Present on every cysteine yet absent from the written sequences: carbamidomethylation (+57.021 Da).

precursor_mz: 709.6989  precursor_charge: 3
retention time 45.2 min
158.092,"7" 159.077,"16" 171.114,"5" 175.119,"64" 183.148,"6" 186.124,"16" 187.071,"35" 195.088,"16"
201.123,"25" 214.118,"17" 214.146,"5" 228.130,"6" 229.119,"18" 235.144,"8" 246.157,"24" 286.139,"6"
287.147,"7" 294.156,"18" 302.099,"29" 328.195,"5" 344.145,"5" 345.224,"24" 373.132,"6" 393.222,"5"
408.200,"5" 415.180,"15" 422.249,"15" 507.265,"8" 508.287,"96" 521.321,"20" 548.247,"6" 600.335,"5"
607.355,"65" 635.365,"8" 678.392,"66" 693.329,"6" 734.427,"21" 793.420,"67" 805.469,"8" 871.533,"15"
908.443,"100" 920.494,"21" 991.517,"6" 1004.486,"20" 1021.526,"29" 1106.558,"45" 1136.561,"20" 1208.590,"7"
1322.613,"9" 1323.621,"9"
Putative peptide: KVGHVNVADADLDDAVYVAR
Confidence: 99%
Mods: none | Precursor mass error: -0.4 ppm | Intensity explained: 93% | Measured neutral mass: 2126.075 Da | Order not shown by the fragments: K1-H4
Peak identities:
158.092,"7" [y1-NH3] 159.077,"16" [AD-CO internal] 171.114,"5" [VA internal] 175.119,"64" [y1] 183.148,"6" [?] 186.124,"16" [VN-CO internal] 187.071,"35" [AD internal] 195.088,"16" [GH internal]
201.123,"25" [DL-CO internal] 214.118,"17" [VN internal] 214.146,"5" [?] 228.130,"6" [?] 229.119,"18" [DL internal] 235.144,"8" [?] 246.157,"24" [y2] 286.139,"6" [VAD internal]
287.147,"7" [?] 294.156,"18" [VGH internal] 302.099,"29" [DAD internal] 328.195,"5" [y3-NH3] 344.145,"5" [DLD internal] 345.224,"24" [y3] 373.132,"6" [ADAD internal] 393.222,"5" [VGHV internal]
408.200,"5" [GHVN internal] 415.180,"15" [DADL internal] 422.249,"15" [b4] 507.265,"8" [?] 508.287,"96" [y4] 521.321,"20" [b5] 548.247,"6" [?] 600.335,"5" [?]
607.355,"65" [y5] 635.365,"8" [b6] 678.392,"66" [y6] 693.329,"6" [?] 734.427,"21" [b7] 793.420,"67" [y7] 805.469,"8" [b8] 871.533,"15" [?]
908.443,"100" [y8] 920.494,"21" [b9] 991.517,"6" [b10] 1004.486,"20" [y9-NH3] 1021.526,"29" [y9] 1106.558,"45" [b11] 1136.561,"20" [y10] 1208.590,"7" [?]
1322.613,"9" [y12] 1323.621,"9" [y12 13C]

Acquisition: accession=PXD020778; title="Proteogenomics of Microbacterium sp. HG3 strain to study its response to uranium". The biological material was derived from Microbacterium sp. Conditions of this sample: strain: HG3. Peptides were produced with trypsin as the protease. Acquisition instrument: Q Exactive HF.